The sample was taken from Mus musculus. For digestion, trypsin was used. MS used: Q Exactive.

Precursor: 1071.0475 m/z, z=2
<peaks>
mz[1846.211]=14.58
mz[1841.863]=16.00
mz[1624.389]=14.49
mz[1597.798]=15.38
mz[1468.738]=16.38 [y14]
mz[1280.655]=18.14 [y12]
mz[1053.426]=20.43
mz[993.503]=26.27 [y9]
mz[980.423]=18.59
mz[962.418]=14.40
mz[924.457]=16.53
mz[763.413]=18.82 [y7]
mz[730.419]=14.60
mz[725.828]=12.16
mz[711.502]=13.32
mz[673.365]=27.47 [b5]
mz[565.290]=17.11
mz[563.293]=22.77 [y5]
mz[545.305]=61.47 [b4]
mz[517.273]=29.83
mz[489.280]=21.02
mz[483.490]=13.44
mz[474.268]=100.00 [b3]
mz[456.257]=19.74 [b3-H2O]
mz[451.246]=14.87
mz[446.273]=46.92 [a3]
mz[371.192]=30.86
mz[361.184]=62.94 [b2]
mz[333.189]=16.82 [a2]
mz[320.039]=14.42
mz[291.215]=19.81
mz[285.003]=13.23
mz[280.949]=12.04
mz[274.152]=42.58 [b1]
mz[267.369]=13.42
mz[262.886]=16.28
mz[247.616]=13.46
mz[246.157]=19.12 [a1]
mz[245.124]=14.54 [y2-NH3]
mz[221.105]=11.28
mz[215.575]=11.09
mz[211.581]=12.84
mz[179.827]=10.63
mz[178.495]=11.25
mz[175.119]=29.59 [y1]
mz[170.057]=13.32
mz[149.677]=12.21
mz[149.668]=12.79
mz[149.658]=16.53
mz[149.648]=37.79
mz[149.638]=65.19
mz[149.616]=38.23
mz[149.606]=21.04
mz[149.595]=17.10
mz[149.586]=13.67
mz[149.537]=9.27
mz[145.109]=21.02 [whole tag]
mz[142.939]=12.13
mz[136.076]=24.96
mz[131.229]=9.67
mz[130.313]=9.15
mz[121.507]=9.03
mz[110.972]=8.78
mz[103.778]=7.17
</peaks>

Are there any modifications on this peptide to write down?
Yes, it bears an iTRAQ 4-plex tag on the N-terminus.

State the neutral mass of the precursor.
2140.080 Da = 2 × (m/z − 1.00728).

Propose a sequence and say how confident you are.
(itraq4)-ESLAQTSSSITESLMGISR
How sure: firm, 99%

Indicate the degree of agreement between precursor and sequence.
Calculated m/z 1071.0475 implies an error of 0.0 ppm.

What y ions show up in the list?
y1, y5, y7, y9, y12 and y14.

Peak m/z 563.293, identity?
The ion at m/z 563.293 is y5, corresponding to the last 5 residues (MGISR), charge 1+.